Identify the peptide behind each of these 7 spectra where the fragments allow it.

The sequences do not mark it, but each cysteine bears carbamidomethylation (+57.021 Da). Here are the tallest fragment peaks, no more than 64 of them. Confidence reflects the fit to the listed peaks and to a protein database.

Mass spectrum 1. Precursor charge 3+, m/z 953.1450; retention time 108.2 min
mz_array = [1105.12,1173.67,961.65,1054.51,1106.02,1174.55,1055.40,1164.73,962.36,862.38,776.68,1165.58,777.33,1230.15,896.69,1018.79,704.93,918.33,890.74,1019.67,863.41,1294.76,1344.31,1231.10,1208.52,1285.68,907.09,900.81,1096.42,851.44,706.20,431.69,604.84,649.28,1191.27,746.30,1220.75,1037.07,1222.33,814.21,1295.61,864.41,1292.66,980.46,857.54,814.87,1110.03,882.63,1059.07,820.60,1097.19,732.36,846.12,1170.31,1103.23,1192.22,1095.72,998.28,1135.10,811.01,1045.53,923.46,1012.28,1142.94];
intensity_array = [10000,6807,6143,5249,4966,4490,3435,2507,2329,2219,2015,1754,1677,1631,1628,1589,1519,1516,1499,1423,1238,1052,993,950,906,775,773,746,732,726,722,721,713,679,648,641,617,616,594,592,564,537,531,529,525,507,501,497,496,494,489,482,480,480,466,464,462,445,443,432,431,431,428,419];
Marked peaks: 1208.52 -> y10 | 704.93 -> y12(2+) | 882.63 -> y15(2+) | 961.65 -> y17(2+) | 1018.79 -> y18(2+) | 1054.51 -> y19(2+) | 1105.12 -> y20(2+) | 1173.67 -> y21(2+) | 1230.15 -> y22(2+) | 1294.76 -> y23(2+) | 1344.31 -> y24(2+) | 896.69 -> y24(3+) | 649.28 -> b6 | 1164.73 -> y21-H2O(2+) | 732.36 -> b7-H2O | 918.33 -> b9-H2O | 862.38 -> y7 or b24(3+)
Peptide matches:
1. AVVELHTADGTLIEAEACDVGFREVR 99%
Calculated mass: 2856.4076 Da
Share of listed intensity explained: 50%
Protein match: Beta-galactosidase (lacZ, P00722)

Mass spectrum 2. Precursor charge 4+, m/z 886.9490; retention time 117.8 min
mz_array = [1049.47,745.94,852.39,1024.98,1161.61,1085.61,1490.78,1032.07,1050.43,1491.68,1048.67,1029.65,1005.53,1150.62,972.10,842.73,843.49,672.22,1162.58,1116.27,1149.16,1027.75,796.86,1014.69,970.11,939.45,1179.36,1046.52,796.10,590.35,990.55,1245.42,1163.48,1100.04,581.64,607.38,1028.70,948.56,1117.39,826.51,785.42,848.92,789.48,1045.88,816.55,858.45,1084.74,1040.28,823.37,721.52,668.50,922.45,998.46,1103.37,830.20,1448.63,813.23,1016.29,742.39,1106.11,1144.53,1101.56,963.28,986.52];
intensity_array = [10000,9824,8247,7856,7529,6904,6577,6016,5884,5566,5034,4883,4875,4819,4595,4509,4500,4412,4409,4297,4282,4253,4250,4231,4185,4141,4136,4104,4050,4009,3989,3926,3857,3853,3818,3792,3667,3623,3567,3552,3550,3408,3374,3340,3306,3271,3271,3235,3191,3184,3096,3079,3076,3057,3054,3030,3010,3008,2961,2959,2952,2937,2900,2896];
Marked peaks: 922.45 -> y7 | 1179.36 -> y9 | 1490.78 -> y12 | 1005.53 -> y16(2+) | 1049.47 -> y17(2+) | 672.22 -> b6 | 785.42 -> b7 | 1448.63 -> b12 | 963.28 -> b16-NH3(2+) | 1491.68 -> y12 13C
Peptide matches:
1. AM(ox)SRPILYSNWLSKDYIPVDQEELRDYVK 90%
Calculated mass: 3543.7708 Da
Share of listed intensity explained: 17%
Protein match: Cytoplasmic dynein 1 heavy chain 1 (DYNC1H1, Q14204)

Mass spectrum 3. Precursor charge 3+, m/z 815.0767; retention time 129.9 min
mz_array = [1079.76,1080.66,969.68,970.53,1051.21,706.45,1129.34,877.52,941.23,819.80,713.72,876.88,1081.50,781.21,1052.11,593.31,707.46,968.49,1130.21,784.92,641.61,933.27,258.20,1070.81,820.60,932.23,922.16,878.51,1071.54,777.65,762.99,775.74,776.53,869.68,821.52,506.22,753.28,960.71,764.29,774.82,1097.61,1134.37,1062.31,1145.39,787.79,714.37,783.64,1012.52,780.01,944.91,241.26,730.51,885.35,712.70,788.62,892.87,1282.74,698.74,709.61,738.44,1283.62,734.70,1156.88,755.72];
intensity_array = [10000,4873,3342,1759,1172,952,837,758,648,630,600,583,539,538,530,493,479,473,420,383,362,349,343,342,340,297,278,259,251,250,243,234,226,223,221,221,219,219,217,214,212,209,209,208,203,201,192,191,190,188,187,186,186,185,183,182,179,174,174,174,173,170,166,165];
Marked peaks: 593.31 -> y5 | 706.45 -> y6 | 968.49 -> y8 | 1097.61 -> y9 | 876.88 -> y15(2+) | 941.23 -> y16(2+) | 1051.21 -> y18(2+) | 1079.76 -> y19(2+) | 1129.34 -> y20(2+) | 258.20 -> a2 | 969.68 -> y17(2+) or b17(2+) | 707.46 -> y6 13C
Peptide matches:
1. WVGYGQDSRLPSEFDLSAFLR 99%
Calculated mass: 2442.1968 Da
Share of listed intensity explained: 49%
Protein match: Beta-galactosidase (lacZ, P00722)

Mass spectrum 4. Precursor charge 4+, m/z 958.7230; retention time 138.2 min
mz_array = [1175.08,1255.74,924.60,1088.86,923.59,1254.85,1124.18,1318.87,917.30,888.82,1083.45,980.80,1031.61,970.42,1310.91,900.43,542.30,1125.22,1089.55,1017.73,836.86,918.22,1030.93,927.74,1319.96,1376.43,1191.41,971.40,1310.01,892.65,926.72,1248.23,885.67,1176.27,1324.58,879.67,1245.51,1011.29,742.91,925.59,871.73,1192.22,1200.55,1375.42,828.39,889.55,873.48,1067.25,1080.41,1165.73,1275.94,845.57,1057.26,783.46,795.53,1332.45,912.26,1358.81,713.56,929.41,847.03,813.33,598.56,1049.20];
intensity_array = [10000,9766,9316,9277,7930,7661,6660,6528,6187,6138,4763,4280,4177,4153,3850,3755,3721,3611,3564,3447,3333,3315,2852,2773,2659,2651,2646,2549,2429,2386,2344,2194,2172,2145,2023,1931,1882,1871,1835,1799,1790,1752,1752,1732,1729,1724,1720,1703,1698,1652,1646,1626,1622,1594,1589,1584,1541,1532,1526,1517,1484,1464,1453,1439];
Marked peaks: 783.46 -> y6 | 795.53 -> y14(2+) | 980.80 -> y18(2+) | 1030.93 -> y19(2+) | 1088.86 -> y20(2+) | 1124.18 -> y21(2+) | 1175.08 -> y22(2+) | 1254.85 -> y23(2+) | 836.86 -> y23(3+) | 1318.87 -> y24(2+) | 1375.42 -> y25(2+) | 917.30 -> y25(3+) | 828.39 -> b8 | 970.42 -> b10 | 1083.45 -> b11 | 542.30 -> b11(2+) | 1324.58 -> b13 | 742.91 -> b14(2+) | 971.40 -> b10 13C
Peptide matches:
1. AAGHYQAEAALLQCTADTLADAVLITTAHAWQHQGK 90%
Calculated mass: 3830.8799 Da
Share of listed intensity explained: 40%
Protein match: Beta-galactosidase (lacZ, P00722)

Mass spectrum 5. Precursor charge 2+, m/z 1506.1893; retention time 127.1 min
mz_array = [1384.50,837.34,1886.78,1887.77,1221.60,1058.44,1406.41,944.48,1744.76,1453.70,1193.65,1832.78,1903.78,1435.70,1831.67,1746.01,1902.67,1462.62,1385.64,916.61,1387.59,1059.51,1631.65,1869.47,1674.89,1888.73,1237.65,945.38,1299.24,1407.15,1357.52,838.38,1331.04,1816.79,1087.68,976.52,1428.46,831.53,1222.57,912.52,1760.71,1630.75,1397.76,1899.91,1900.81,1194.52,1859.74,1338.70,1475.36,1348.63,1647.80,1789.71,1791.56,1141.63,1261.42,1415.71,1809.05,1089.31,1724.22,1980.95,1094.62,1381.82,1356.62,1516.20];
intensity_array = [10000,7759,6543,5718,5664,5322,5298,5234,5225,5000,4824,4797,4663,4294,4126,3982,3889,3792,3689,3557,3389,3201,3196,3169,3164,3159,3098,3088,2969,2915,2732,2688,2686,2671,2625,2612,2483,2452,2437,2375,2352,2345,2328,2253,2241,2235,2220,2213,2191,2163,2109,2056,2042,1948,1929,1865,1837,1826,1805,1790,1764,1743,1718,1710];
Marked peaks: 1357.52 -> y23(2+) | 1406.41 -> y24(2+) | 831.53 -> b7 | 944.48 -> b8 | 1058.44 -> b9 | 1221.60 -> b10 | 1384.50 -> b11 | 1760.71 -> b14 | 1831.67 -> b15 | 1902.67 -> b16 | 1356.62 -> a11 | 1348.63 -> y23-H2O(2+) or y13-NH3 | 945.38 -> b8 13C | 1059.51 -> b9 13C | 1222.57 -> b10 13C | 1385.64 -> b11 13C | 1832.78 -> b15 13C | 1903.78 -> b16 13C
Peptide matches:
1. ISPDRVYINYYDM(ox)NAANVGWNNSTFA 85%
2. other 15%
Calculated mass: 3010.3556 Da
Share of listed intensity explained: 35%
Protein match: Macrophage migration inhibitory factor (MIF, P14174)

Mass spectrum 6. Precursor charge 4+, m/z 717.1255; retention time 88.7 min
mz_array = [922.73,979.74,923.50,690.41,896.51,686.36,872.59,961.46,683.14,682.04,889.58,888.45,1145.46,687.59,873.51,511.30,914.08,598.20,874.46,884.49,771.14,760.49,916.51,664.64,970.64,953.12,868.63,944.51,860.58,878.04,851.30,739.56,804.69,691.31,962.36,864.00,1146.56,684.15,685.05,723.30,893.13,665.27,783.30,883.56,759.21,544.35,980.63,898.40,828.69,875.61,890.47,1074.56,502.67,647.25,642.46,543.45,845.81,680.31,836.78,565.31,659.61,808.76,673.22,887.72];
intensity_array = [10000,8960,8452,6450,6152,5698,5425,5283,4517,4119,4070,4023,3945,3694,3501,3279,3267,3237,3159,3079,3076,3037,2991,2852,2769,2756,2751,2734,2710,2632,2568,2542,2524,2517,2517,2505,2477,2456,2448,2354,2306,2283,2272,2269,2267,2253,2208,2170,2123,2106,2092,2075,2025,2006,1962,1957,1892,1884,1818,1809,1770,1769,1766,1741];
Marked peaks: 544.35 -> y5 | 673.22 -> y6 | 760.49 -> y7 | 961.46 -> y9 | 1074.56 -> y10 | 1145.46 -> y11 | 872.59 -> y16(2+) | 979.74 -> y18(2+) | 771.14 -> y21(3+) | 511.30 -> b9(2+) | 804.69 -> b14(2+) | 896.51 -> b16(2+) | 598.20 -> b16(3+) | 953.12 -> b17(2+) | 962.36 -> y9 13C | 1146.56 -> y11 13C
Peptide matches:
1. TPVKEQPQLTSTCHIAISNSENLLGK 99%
Calculated mass: 2864.4702 Da
Share of listed intensity explained: 29%
Protein match: Proliferation marker protein Ki-67 (MKI67, P46013)

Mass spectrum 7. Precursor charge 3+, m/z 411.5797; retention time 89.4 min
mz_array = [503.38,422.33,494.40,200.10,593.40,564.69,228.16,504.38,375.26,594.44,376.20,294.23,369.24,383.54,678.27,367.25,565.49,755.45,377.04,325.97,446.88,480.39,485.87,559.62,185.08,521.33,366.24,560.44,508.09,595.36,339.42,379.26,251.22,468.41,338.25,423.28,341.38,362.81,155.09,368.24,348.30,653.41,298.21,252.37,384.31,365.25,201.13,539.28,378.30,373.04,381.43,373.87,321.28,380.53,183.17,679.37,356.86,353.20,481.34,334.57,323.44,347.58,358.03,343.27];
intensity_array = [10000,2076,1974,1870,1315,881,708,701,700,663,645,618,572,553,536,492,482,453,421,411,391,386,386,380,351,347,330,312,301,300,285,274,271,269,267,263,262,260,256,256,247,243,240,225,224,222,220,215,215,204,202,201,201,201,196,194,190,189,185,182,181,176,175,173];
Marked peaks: 200.10 -> y2-H2O | 422.33 -> y9(2+) or b8(2+) | 503.38 -> y5 or b4
Peptide matches:
1. LYLIGLGLGDAK 30%
2. other 70%

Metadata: The biological source of the sample is Homo sapiens. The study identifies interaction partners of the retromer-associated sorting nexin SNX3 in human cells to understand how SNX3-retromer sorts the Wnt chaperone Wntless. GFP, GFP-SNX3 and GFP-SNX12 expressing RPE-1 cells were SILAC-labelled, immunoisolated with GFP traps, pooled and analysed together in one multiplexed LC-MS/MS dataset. SILAC-labelled (light/medium/heavy) RPE-1 cells lysed in NP40 buffer; GFP nanotrap immunoisolation; pooled beads eluted in LDS buffer; SDS-PAGE separation; LC-MS/MS on LTQ Orbitrap Velos. Recorded for this sample: strain: RPE-1; material: cell lysate; extract: GFP nanotrap immunoprecipitation; silac channels: GFP (light), GFP-SNX3 (medium), GFP-SNX12 (heavy). Digestion of the proteins employed trypsin. Instrument and fragmentation method: LTQ Orbitrap Velos, CID. MS2 resolution: low (0.5 m/z tolerance).